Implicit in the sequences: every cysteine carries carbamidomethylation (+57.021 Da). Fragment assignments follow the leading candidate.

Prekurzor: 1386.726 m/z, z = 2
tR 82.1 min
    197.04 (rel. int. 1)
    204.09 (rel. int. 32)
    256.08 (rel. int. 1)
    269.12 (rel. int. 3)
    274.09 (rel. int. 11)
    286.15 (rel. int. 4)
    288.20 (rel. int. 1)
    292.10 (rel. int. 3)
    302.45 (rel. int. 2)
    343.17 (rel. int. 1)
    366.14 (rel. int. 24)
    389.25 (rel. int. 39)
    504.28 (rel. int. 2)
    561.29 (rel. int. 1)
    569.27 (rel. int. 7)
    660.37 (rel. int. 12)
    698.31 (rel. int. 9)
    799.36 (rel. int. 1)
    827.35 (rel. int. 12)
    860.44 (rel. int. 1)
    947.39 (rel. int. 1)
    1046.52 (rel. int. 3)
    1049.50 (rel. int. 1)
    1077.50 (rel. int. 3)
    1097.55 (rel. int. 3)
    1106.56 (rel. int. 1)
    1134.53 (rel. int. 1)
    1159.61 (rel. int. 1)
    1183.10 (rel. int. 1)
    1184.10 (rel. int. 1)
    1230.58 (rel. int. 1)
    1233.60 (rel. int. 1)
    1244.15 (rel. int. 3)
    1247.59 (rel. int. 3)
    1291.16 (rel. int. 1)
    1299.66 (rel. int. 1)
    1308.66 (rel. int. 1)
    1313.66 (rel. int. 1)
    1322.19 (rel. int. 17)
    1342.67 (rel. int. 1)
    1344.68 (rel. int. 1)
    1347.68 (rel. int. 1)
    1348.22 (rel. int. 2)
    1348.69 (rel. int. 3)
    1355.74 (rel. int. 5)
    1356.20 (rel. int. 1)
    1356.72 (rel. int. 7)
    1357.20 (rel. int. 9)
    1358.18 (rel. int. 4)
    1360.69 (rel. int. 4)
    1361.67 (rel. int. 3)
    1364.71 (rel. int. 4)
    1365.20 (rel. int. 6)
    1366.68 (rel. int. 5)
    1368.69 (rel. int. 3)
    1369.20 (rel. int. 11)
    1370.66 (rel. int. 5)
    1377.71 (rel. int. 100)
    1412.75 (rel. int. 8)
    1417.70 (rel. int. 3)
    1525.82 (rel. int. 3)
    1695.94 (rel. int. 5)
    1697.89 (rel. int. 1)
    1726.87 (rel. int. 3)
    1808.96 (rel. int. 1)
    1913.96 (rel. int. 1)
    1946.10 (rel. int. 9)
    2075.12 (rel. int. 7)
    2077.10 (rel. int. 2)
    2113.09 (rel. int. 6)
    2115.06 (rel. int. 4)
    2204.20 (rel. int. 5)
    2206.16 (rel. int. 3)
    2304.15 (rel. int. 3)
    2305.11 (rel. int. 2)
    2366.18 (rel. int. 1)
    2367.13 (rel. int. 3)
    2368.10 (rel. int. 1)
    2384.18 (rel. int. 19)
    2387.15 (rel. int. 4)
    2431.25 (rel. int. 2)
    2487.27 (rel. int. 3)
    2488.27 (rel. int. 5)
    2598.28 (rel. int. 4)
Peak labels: 288.20 = y2 +IR | 389.25 = y3 +T | 504.28 = y4 +D | 561.29 = y5 +G | 660.37 = y6 +V | 860.44 = y8 +AE | 1046.52 = y9 +W | 1159.61 = y10 +I | 1355.74 = y12 +PV | 1412.75 = y13 +G | 1525.82 = y14 +L | 1695.94 = y16 +GI | 1946.10 = y18 +HL | 2075.12 = y19 +E | 2204.20 = y20 +E | 2487.27 = y23 +GPE | 1244.15 = y23^2 | 1322.19 = y24^2 +R | 286.15 = b2 +ER | 343.17 = b3 +G | 569.27 = b5 +PE | 698.31 = b6 +E | 827.35 = b7 +E | 1077.50 = b9 +HL | 1134.53 = b10 +G | 1247.59 = b11 +I | 1360.69 = b12 +L | 1417.70 = b13 +G | 2113.09 = b19 | 1106.56 = b20^2 +V | 2384.18 = b22 +GD | 2598.28 = b24 +TI | 1299.66 = b24^2 | 269.12 = b2-NH3 | 947.39 = b8-NH3 | 1230.58 = b11-NH3 | 1342.67 = b12-H2O | 1097.55 = b20-H2O^2 | 2366.18 = b22-H2O | 2367.13 = b22-NH3 | 1184.10 = b22-NH3^2 | 1291.16 = b24-NH3^2 | 799.36 = a7 | 1049.50 = a9 | 1377.71 = prec-H2O^2 | 2488.27 = y23 isotope
First choice: ERGPEEEHLGILGPVIWAEVGDTIR, firm
PTMs: none
Formula: C123H194N34O39
Calculated mass: 2771.4242 Da
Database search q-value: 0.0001

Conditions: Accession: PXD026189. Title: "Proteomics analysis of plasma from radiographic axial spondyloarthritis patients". The sample derives from Homo sapiens. The sample: material: depleted plasma; treatment: adalimumab; clinical group: axial spondyloarthritis, non-responder. Proteins were proteolysed with trypsin. Note that the instrument was Q Exactive HF.